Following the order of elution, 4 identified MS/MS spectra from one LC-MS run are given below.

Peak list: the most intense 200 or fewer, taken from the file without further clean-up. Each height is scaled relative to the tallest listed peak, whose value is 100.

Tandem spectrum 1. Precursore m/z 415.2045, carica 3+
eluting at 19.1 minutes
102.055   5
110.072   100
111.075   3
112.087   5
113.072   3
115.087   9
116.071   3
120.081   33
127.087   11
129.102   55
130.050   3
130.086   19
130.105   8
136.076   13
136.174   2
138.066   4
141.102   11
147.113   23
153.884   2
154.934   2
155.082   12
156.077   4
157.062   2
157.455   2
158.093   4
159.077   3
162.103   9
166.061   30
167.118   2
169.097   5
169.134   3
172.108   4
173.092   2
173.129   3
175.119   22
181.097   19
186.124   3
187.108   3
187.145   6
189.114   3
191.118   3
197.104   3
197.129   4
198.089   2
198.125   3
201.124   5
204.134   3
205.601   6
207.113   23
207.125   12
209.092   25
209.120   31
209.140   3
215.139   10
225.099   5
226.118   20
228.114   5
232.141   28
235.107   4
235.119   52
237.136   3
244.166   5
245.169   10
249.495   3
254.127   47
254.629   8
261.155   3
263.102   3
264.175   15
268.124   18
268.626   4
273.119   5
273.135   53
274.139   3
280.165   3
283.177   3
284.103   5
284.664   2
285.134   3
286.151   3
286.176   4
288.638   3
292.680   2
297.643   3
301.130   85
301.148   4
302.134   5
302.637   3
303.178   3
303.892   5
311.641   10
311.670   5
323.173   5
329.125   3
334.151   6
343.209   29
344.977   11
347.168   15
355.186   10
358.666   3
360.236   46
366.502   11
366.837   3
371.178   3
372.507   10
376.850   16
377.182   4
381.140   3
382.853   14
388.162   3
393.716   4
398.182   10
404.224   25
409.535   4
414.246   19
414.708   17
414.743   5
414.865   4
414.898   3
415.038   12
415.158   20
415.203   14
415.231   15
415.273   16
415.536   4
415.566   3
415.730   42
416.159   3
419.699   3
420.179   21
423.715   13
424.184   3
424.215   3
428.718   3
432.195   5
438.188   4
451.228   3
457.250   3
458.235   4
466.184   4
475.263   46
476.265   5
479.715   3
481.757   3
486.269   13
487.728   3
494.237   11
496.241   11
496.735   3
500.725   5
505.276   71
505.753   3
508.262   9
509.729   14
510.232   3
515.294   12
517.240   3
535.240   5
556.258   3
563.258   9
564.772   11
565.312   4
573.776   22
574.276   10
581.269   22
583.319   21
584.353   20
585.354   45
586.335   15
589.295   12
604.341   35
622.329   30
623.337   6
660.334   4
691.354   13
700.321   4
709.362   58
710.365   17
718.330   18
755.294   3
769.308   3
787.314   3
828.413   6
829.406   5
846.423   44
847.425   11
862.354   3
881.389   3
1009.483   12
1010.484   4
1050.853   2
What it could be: {"PHYHSFDGRK": "firm"}
Modified residues: none | Protein match: IgGFc-binding protein (FCGBP, Q9Y6R7)
Assigned peaks:
110.072  Imm-H
111.075  Imm-H isotope
112.087  Imm-R-NH3
120.081  Imm-F
129.102  y1-H2O+
130.086  y1-NH3+
130.105  y1-H2O+ isotope
136.076  Imm-Y
147.113  y1+
172.108  y3-NH3++
207.125  a2+
235.119  b2+
268.124  b4++
268.626  b4++ isotope
311.641  b5++
311.670  y5++
343.209  y3-NH3+
355.186  y6++
360.236  y3+
382.853  y9+++
388.162  internal-YHS
398.182  b3+
415.203  prec+++
415.536  prec+++ isotope
423.715  y7++
424.215  y7++ isotope
438.188  internal-HYH
457.250  y4-H2O+
458.235  y4-NH3+
475.263  y4+
476.265  y4+ isotope
496.241  y8-H2O++
496.735  y8-NH3++
535.240  b4+
564.772  y9-H2O++
573.776  y9++
574.276  y9++ isotope
622.329  y5+
623.337  y5+ isotope
691.354  y6-H2O+
709.362  y6+
710.365  y6+ isotope
828.413  y7-H2O+
846.423  y7+
847.425  y7+ isotope
1009.483  y8+
1010.484  y8+ isotope

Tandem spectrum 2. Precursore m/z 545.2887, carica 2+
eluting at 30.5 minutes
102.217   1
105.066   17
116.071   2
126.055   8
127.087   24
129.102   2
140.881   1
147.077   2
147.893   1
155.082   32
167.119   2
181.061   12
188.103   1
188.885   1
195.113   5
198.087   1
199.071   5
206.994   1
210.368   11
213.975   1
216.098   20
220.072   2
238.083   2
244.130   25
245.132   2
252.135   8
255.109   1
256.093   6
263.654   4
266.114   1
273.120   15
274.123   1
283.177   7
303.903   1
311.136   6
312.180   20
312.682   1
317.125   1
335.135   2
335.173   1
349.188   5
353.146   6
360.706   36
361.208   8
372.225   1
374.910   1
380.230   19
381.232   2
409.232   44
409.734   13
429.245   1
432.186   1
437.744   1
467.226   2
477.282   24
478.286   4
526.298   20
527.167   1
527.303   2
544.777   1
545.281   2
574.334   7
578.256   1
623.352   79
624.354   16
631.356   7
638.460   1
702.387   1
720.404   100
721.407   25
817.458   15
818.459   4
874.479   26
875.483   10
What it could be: {"SQGPPPPGKPQ": "firm"}
Modified residues: none
Assigned peaks:
127.087  internal-GP-CO
147.077  y1+
155.082  internal-GP
167.119  internal-PP-CO
188.103  a2+
195.113  internal-PP
198.087  b2-H2O+
199.071  b2-NH3+
216.098  b2+
244.130  y2+
245.132  y2+ isotope
252.135  internal-GPP
255.109  b3-H2O+
256.093  b3-NH3+
263.654  y5++
273.120  b3+
274.123  b3+ isotope
283.177  internal-PGK
312.180  y6++
312.682  y6++ isotope
349.188  internal-GPPP
353.146  b4-NH3+
360.706  y7++
361.208  y7++ isotope
372.225  y3+
380.230  internal-PPGK
381.232  internal-PPGK isotope
409.232  y8++
409.734  y8++ isotope
429.245  y4+
437.744  y9++
467.226  b5+
477.282  internal-PPPGK
478.286  internal-PPPGK isotope
526.298  y5+
527.303  y5+ isotope
574.334  internal-PPPPGK
623.352  y6+
624.354  y6+ isotope
720.404  y7+
721.407  y7+ isotope
817.458  y8+
818.459  y8+ isotope
874.479  y9+
875.483  y9+ isotope

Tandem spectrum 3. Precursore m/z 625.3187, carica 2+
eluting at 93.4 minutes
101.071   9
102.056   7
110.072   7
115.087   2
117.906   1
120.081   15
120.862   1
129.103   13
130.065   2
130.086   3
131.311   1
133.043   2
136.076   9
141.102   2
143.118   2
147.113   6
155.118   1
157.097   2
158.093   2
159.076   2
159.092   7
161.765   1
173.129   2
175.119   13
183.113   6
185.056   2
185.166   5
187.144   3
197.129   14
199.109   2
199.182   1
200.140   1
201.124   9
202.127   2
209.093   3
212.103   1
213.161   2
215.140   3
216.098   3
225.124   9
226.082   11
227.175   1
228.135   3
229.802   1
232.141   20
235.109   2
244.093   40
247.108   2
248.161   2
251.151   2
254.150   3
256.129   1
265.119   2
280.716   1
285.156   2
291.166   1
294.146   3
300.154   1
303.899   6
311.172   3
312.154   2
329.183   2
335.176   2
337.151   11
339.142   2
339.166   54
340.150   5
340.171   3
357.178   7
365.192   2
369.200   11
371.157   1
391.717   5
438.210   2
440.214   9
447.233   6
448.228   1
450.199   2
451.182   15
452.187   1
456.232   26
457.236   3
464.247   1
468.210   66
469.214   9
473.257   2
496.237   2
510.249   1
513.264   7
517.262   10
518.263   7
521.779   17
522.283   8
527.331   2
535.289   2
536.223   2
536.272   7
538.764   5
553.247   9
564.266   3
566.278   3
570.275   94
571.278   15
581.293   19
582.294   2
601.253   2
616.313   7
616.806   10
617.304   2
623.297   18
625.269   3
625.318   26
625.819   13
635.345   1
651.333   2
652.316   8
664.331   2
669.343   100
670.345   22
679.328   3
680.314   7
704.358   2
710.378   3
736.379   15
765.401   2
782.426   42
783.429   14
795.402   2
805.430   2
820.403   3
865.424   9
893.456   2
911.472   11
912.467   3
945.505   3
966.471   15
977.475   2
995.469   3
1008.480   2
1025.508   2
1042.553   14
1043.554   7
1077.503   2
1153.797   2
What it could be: {"(pyro)-QLNELVNSHGR": "firm"}
Modified residues: cyclisation to pyroglutamate on the N-terminus | Protein match: Envoplakin (EVPL, Q92817) | Residues: 1276-1286
Assigned peaks:
101.071  Imm-Q
102.056  Imm-E
110.072  Imm-H
158.093  y1-NH3+
175.119  y1+
185.166  internal-LV-CO
197.129  a2+
200.140  internal-LN-CO
213.161  internal-LV
216.098  internal-NE-CO
225.124  b2+
226.082  internal-NE-H2O
228.135  internal-LN
232.141  y2+
244.093  internal-NE
311.172  a3+
335.176  y6++
339.142  internal-NSH
339.166  b3+
340.171  b3+ isotope
357.178  internal-LNE
369.200  y3+
391.717  y7++
438.210  internal-VNSH
440.214  a4+
447.233  y8-H2O++
450.199  b4-H2O+
451.182  b4-NH3+
452.187  b4-NH3+ isotope
456.232  y4+
457.236  y4+ isotope
468.210  b4+
469.214  b4+ isotope
513.264  y9++
553.247  y5-NH3+
564.266  b5-NH3+
570.275  y5+
571.278  y5+ isotope
581.293  b5+
582.294  b5+ isotope
616.313  prec-H2O++
616.806  prec-NH3++
617.304  prec-NH3++ isotope
625.318  prec++
625.819  prec++ isotope
651.333  y6-H2O+
652.316  y6-NH3+
669.343  y6+
670.345  y6+ isotope
765.401  y7-NH3+
782.426  y7+
783.429  y7+ isotope
893.456  y8-H2O+
911.472  y8+
912.467  y8+ isotope
1008.480  y9-NH3+
1025.508  y9+

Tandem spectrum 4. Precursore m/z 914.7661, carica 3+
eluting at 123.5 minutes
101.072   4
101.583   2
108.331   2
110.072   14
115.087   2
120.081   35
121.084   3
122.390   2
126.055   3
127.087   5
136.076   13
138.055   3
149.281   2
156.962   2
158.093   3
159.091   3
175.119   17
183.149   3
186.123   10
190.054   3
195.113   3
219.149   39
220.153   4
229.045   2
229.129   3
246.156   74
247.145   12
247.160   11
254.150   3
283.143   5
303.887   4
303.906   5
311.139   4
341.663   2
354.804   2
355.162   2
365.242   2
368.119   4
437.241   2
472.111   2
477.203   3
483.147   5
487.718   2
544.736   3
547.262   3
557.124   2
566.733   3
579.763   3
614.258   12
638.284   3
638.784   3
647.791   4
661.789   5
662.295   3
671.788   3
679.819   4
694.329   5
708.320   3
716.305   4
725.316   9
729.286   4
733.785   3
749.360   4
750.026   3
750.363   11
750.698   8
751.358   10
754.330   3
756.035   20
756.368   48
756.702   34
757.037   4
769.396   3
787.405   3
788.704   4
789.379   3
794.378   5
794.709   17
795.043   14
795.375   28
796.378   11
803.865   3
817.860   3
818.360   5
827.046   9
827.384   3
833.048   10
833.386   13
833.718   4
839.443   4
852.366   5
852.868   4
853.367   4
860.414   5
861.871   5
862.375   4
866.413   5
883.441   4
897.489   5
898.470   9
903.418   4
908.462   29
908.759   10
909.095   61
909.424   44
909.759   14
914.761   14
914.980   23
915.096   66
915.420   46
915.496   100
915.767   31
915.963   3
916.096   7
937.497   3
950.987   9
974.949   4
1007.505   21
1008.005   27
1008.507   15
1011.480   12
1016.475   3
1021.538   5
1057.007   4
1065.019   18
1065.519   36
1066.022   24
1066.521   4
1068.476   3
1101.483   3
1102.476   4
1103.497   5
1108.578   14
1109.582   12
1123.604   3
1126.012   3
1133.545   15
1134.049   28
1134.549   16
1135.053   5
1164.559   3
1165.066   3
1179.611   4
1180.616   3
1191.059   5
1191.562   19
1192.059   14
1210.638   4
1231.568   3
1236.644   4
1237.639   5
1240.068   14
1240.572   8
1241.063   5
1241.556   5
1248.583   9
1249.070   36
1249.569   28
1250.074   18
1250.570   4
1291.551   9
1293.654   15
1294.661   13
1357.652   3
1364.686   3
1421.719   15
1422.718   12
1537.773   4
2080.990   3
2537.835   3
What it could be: {"FVDN(deam)HDNQRGHGAGGASILTFWDAR": "firm"}
Modified residues: deamidation on N4
Assigned peaks:
101.072  Imm-Q
110.072  Imm-H
120.081  Imm-F
121.084  Imm-F isotope
158.093  y1-NH3+
159.091  Imm-W
175.119  y1+
219.149  a2+
220.153  a2+ isotope
246.156  y2+
247.145  b2+
247.160  y2+ isotope
368.119  internal-DN(deam)H
477.203  b4+
483.147  internal-DN(deam)HD
547.262  y4+
614.258  b5+
694.329  y5+
716.305  b13-H2O++
725.316  b13++
729.286  b6+
794.378  y22+++
795.375  y6+
796.378  y6+ isotope
817.860  b16++
818.360  b16++ isotope
852.366  b17-H2O++
852.868  b17-H2O++ isotope
853.367  b17-H2O++ 2nd isotope
908.462  y7+
908.759  prec-H2O+++
909.095  prec-NH3+++
909.424  prec-NH3+++ isotope
909.759  prec-NH3+++ 2nd isotope
914.761  prec+++
1007.505  y19++
1008.005  y19++ isotope
1008.507  y19++ 2nd isotope
1016.475  b20-NH3++
1021.538  y8+
1065.019  y20++
1065.519  y20++ isotope
1066.022  y20++ 2nd isotope
1066.521  y20++ 3rd isotope
1108.578  y9+
1109.582  y9+ isotope
1133.545  y21++
1134.049  y21++ isotope
1134.549  y21++ 2nd isotope
1135.053  y21++ 3rd isotope
1179.611  y10+
1180.616  y10+ isotope
1191.059  y22++
1191.562  b22++
1192.059  b22++ isotope
1236.644  y11+
1237.639  y11+ isotope
1240.068  b23-H2O++
1240.572  b23-H2O++ isotope
1241.063  b23-H2O++ 2nd isotope
1241.556  b23-H2O++ 3rd isotope
1248.583  y23++
1249.070  b23++
1249.569  b23++ isotope
1250.074  b23++ 2nd isotope
1250.570  b23++ 3rd isotope
1293.654  y12+
1294.661  y12+ isotope
1364.686  y13+
1421.719  y14+
1422.718  y14+ isotope

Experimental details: The sample was prepared from Homo sapiens. Conditions of this sample: material: stimulated saliva; extract: LysC and trypsin digest; method: nano-LC C18 reversed phase, Q Exactive HF, top12 DDA HCD. MS/MS fragmentation: HCD.